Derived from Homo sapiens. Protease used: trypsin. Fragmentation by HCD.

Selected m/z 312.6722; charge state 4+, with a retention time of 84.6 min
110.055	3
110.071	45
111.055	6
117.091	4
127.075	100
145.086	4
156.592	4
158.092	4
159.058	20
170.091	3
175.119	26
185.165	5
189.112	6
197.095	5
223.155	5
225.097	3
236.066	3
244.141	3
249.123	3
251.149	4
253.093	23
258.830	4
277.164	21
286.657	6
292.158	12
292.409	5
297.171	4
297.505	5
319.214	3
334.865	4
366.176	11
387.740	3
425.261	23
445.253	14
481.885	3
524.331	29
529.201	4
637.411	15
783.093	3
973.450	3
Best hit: NMIDHIVLHR
Assignment confidence: secure
Formula: C54H90N18O14S | Monoisotopic mass: 1246.6605 Da | Matched intensity: 42% | Neutral mass: 1246.660 Da | Residues the ladder does not order: N1-M2
Fragment ions: H immonium 110.071 | y2++ 156.592 | y1-NH3 158.092 | y1 175.119 | y6+++ 258.830 | y7+++ 297.171 | y5++ 319.214 | y8+++ 334.865 | int. IDH 366.176 | y6++ 387.740 | y3 425.261 | y7++ 445.253 | y4 524.331 | y5 637.411